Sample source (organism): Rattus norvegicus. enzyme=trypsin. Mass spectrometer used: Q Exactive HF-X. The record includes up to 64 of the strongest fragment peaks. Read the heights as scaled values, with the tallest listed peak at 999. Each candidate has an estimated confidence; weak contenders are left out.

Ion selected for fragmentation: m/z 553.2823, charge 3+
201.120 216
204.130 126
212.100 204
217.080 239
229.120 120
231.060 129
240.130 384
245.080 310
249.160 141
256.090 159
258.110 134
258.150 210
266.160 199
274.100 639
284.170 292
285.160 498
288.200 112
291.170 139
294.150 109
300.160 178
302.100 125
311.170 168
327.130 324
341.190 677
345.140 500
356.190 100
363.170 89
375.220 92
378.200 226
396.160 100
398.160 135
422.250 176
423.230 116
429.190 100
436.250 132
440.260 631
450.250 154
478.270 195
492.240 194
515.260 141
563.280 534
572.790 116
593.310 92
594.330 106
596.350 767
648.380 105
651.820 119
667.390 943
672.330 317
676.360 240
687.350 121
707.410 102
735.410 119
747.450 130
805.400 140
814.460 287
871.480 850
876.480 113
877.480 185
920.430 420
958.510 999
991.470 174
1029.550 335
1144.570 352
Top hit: GQVASADASGFAGVVGHK 0.99
Formula: C71H112N22O24; Precursor mass error: +1.9 ppm; Cleavages seen: 12 of 17; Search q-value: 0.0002; Protein match: Peroxisomal multifunctional enzyme type 2 (Hsd17b4, P97852); Species: Rattus norvegicus; Specificity: one end was not made by the enzyme
Assignments:
258.110	ADA internal
266.160	y2-H2O
284.170	y2
285.160	b3
341.190	y3
345.140	ASAD internal
356.190	b4
422.250	y4-H2O
423.230	y4-NH3
436.250	y9²⁺
440.260	y4
572.790	y12²⁺
596.350	y6
651.820	y14²⁺
667.390	y7
687.350	y15²⁺
814.460	y8
871.480	y9
958.510	y10
1029.550	y11
1144.570	y12